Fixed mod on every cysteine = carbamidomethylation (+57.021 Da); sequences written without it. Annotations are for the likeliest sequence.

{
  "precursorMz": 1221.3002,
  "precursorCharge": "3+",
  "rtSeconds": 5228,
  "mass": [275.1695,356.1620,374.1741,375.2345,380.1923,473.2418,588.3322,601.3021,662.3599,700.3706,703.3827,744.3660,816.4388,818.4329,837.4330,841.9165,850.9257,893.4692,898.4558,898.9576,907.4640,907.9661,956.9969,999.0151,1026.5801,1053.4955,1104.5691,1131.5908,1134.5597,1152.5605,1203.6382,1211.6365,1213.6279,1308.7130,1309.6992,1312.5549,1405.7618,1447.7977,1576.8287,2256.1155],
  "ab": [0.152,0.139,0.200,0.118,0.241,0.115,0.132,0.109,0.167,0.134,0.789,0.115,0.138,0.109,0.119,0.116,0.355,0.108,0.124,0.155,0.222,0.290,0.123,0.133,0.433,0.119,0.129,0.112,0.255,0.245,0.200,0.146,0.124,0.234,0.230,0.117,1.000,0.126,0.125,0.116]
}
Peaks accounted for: y3 +AGK (275.1695), y6 +ALE (588.3322), y8 +EV (816.4388), y10 +PI (1026.5801), y13 +PGQ (1308.7130), y14 +P (1405.7618), y14++ (703.3827), y16 +GN (1576.8287), b3 +ELM (374.1741), b4 +V (473.2418), b5 +Q (601.3021), b6 +V (700.3706), b7 +H (837.4330), b9 +DT (1053.4955), b10 +V (1152.5605), b13++ +PHT (744.3660), b15++ +VN (850.9257), b16++ +I (907.4640), b17++ +V (956.9969), b21 (2256.1155), b3-H2O (356.1620), b10-H2O (1134.5597), b15-H2O++ (841.9165), b16-H2O++ (898.4558), b16-NH3++ (898.9576), b18-NH3++ (999.0151), PPGQ internal (380.1923), PHTVNI internal (662.3599), b16++ iso1 (907.9661)
Candidates, best first:
  ELMVQVHDTVPHTVNIVTAGNPPGQPIEVALEAGK isolated at M+1 | 90%
Mods: none
Elemental formula: C161H262N44O51S
Intensity explained: 81%

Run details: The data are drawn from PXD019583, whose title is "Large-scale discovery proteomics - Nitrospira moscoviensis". This sample is of Nitrospira moscoviensis origin. Recorded for this sample: run type: fraction series; strain: M-1; genome: NZ_CP011801.1; material: cells; medium: NOB mineral salts medium with nitrite; setting: membrane bioreactor, steady state; extract: soluble protein fraction, high pH reversed-phase fractionated; fraction: high pH fraction 6. Protein cleavage by trypsin. For these measurements the instrument was Q Exactive.